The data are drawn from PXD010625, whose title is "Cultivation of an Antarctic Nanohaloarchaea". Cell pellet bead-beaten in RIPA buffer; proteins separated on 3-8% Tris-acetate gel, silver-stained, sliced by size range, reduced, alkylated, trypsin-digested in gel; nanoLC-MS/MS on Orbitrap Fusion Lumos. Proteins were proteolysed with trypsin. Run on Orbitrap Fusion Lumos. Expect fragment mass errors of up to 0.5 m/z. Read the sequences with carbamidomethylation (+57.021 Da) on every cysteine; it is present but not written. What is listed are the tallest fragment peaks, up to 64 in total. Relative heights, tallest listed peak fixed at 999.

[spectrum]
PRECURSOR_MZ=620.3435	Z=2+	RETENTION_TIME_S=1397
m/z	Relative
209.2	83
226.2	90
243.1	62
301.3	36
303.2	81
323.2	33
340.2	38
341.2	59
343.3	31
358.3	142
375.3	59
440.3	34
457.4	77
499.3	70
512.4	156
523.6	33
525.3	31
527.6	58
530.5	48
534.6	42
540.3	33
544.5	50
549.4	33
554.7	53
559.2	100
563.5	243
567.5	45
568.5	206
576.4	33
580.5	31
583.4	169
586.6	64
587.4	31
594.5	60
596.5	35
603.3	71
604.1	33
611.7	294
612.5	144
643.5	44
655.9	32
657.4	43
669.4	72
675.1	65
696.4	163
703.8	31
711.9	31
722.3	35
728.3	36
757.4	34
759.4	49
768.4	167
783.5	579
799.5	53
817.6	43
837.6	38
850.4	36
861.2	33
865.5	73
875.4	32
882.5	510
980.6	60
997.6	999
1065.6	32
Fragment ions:
* 226.2 = b2-NH3
* 243.1 = b2
* 340.2 = b3-H2O
* 341.2 = b3-NH3
* 358.3 = b3 or y3-NH3
* 375.3 = y3
* 440.3 = b4-NH3
* 457.4 = b4
* 499.3 = y9++
* 512.4 = y4
* 563.5 = y10++
* 583.4 = y5
* 611.7 = parent-H2O++
* 657.4 = b6
* 696.4 = y6
* 728.3 = b7
* 783.5 = y7
* 882.5 = y8
* 980.6 = y9-NH3
* 997.6 = y9
* 1065.6 = b10
Leading candidate: NKDVSLAHSLR
Estimated probability: 99%
Next best: none
Mods: none
Calculated mass: 1238.6731 Da
Bonds covered: 9 of 10
Order not shown by the fragments: S9-L10